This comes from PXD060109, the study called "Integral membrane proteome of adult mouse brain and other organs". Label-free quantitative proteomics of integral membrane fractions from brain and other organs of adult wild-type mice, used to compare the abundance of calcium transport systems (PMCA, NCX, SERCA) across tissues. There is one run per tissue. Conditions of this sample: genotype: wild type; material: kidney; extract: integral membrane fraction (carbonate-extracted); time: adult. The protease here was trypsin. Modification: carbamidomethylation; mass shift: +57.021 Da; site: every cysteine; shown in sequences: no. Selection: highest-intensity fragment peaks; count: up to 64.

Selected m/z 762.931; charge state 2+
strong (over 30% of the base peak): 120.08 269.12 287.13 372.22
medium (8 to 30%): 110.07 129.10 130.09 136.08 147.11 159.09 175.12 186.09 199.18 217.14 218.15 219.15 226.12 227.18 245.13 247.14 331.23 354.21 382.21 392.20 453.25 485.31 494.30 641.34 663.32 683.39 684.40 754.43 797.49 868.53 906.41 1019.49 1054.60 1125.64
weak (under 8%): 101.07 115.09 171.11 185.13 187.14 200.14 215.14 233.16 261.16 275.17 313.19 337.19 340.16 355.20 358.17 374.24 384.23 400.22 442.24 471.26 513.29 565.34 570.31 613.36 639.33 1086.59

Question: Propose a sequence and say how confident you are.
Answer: ANTIAWALAQIPQK
Probability correct: 0.99

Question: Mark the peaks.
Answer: 101.07 -> imm. Q; 129.10 -> y1-H2O; 130.09 -> y1-NH3; 147.11 -> y1; 159.09 -> imm. W; 185.13 -> internal-IA; 186.09 -> b2; 187.14 -> internal-TI-CO; 215.14 -> internal-TI; 226.12 -> internal-PQ; 269.12 -> b3-H2O; 275.17 -> y2; 287.13 -> b3; 313.19 -> internal-LAQ; 354.21 -> y3-H2O; 355.20 -> y3-NH3; 372.22 -> y3; 382.21 -> b4-H2O; 400.22 -> b4; 442.24 -> internal-IAWA; 453.25 -> b5-H2O; 471.26 -> b5; 485.31 -> y4; 613.36 -> y5; 639.33 -> b6-H2O; 684.40 -> y6; 797.49 -> y7; 868.53 -> y8; 1054.60 -> y9; 1125.64 -> y10

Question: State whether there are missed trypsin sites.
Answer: Missed cleavages: none.

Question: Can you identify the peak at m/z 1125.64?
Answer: m/z 1125.64 is assigned as y10, that is, the last 10 residues (AWALAQIPQK), charge 1+.